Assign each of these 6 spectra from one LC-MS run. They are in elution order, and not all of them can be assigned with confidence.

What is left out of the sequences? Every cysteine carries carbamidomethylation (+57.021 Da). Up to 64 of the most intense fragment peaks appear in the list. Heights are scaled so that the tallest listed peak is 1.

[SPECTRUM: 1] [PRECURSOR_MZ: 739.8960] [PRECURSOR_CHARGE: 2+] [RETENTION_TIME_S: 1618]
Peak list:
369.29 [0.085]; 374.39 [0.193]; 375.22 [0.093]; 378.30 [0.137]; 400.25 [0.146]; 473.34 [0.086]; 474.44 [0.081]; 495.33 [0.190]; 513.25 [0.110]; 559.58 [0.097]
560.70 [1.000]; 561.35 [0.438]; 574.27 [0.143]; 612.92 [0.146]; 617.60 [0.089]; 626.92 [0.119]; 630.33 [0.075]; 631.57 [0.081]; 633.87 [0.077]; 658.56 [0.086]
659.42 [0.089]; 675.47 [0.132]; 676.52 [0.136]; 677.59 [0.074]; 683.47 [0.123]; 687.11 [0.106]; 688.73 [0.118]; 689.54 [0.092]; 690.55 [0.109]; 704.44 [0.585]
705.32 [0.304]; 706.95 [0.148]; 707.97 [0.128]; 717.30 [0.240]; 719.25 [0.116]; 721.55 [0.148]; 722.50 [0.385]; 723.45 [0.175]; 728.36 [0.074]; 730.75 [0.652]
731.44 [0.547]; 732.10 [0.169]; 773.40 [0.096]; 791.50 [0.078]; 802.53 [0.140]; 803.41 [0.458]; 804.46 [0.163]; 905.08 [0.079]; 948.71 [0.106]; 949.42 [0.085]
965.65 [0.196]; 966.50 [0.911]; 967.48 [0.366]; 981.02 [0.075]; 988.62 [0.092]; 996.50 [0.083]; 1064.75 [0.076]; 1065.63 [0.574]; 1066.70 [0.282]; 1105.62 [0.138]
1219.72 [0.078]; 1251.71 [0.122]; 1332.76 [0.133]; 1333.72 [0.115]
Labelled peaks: none
Call: no peptide assigned
Neutral mass: 1477.777 Da

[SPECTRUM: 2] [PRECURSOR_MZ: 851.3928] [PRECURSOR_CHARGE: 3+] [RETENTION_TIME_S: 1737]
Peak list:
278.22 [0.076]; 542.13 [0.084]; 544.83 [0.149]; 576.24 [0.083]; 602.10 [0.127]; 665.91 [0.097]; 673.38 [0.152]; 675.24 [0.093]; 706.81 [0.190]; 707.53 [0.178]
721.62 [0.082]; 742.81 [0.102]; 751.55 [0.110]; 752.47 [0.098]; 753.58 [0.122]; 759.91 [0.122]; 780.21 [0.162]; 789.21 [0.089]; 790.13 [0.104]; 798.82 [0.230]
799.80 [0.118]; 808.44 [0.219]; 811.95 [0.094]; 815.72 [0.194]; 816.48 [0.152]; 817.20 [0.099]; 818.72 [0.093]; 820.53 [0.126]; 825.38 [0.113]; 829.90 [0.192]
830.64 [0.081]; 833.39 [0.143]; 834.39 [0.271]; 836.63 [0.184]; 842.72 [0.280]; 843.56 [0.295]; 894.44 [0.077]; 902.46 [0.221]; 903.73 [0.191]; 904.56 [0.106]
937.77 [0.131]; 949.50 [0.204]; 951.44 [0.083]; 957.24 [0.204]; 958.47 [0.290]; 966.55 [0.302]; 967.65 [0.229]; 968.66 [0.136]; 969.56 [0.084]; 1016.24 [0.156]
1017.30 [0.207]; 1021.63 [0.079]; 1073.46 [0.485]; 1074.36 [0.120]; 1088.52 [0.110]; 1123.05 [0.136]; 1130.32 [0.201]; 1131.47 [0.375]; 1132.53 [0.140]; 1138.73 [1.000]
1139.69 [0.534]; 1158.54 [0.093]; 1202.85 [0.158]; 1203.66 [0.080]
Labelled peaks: none
Call: none found
Neutral mass: 2551.157 Da

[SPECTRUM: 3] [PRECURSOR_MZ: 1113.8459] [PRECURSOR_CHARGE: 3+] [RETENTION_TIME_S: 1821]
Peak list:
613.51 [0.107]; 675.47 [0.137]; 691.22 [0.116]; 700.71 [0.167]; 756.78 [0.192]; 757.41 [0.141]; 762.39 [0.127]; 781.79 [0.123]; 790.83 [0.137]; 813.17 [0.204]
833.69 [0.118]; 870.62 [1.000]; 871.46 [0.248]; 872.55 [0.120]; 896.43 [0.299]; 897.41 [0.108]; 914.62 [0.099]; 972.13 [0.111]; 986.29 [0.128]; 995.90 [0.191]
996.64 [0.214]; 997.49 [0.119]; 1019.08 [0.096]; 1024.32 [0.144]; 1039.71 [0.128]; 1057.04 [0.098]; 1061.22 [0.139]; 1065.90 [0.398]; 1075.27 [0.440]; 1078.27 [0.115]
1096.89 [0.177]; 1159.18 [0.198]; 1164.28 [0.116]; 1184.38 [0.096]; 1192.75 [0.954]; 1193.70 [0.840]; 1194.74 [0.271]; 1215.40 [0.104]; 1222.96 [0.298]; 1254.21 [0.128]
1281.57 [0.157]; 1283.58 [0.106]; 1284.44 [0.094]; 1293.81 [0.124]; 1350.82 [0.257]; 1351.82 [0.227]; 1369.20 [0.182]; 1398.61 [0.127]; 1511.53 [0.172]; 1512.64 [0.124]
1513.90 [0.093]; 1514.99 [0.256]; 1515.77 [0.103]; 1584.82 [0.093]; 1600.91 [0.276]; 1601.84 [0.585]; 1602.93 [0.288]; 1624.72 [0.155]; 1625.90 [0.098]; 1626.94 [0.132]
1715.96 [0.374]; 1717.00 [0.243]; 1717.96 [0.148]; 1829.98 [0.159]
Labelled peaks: none
Call: no reliable match
Neutral mass: 3338.516 Da

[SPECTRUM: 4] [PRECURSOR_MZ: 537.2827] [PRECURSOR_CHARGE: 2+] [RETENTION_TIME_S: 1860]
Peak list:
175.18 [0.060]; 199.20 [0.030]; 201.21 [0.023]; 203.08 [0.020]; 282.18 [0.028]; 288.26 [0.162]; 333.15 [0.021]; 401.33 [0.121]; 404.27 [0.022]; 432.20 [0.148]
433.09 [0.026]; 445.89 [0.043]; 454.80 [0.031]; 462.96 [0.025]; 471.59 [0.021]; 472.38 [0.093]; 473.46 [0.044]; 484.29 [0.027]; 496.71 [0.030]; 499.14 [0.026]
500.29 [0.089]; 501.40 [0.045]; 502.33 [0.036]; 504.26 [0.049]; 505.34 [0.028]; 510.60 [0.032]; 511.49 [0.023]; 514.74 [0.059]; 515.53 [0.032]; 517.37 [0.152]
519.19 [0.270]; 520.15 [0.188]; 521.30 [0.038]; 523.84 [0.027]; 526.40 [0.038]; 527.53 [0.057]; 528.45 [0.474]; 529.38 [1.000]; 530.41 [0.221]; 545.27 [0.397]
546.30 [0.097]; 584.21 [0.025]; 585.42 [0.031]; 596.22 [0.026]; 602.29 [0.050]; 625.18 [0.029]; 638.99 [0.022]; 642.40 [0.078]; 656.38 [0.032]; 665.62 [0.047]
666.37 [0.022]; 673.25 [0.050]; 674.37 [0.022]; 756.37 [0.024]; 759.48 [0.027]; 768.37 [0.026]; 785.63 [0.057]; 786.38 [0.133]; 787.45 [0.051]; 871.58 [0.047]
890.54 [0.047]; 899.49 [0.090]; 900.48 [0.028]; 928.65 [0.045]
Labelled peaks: 175.18 y1 +R, 602.29 y5, 201.21 b2 +TV, 401.33 b4 +EA, 472.38 b5 +A, 899.49 b9, 585.42 y5-NH3, 656.38 y6-NH3, 528.45 parent-H2O++, 900.48 b9 isotope
Call: TVEAAVDVNR
Estimated confidence: very low, 35%
Could also be: something else [medium, 65%]
Neutral mass: 1072.551 Da

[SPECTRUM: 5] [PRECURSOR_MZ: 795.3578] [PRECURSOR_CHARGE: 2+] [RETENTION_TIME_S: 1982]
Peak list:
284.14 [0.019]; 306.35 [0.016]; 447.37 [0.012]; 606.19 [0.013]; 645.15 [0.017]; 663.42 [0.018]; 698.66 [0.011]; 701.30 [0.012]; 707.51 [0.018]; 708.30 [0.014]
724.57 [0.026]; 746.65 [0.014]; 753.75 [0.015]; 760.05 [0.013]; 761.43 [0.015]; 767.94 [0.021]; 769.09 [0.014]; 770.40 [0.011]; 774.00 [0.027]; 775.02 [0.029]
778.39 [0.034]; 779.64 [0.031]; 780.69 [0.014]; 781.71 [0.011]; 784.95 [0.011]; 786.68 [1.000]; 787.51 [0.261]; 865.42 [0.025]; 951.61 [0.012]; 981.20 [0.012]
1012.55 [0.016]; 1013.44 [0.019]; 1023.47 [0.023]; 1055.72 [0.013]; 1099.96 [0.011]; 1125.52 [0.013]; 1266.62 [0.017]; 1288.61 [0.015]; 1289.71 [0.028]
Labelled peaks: none
Call: no confident match
Neutral mass: 1588.701 Da

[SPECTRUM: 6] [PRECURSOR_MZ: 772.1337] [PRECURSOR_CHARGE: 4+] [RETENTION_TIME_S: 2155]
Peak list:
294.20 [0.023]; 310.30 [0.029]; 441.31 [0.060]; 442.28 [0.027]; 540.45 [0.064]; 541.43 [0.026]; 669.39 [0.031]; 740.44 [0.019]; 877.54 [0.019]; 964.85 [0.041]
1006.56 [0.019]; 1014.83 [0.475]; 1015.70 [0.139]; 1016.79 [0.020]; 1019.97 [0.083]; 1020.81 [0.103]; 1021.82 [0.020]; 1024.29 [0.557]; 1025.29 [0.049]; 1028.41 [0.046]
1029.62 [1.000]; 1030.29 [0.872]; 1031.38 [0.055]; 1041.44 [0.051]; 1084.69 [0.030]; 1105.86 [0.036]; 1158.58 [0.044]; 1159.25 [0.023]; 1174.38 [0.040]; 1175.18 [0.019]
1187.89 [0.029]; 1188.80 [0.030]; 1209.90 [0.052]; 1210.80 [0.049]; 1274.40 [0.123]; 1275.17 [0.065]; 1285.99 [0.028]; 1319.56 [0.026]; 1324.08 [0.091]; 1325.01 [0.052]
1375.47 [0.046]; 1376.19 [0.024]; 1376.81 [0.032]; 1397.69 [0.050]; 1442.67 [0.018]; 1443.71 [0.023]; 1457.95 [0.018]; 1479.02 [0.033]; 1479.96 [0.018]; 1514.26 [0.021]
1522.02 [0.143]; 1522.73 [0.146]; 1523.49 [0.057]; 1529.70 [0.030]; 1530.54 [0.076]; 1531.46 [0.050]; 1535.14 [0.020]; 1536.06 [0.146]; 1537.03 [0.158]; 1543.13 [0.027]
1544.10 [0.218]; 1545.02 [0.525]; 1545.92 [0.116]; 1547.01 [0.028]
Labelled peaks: none
Call: unknown
Neutral mass: 3084.506 Da

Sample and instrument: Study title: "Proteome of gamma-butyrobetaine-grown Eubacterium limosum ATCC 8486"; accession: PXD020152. Organism of origin: Eubacterium limosum. Sample conditions: strain: ATCC 8486; genome: CP019962.1; material: cells; treatment: gamma-butyrobetaine as growth substrate; dose: 50 mM; medium: defined anaerobic low salt medium. The digestion used trypsin. Note that the instrument was Orbitrap Fusion. Fragments were measured at unit resolution, so match them within 0.5 m/z.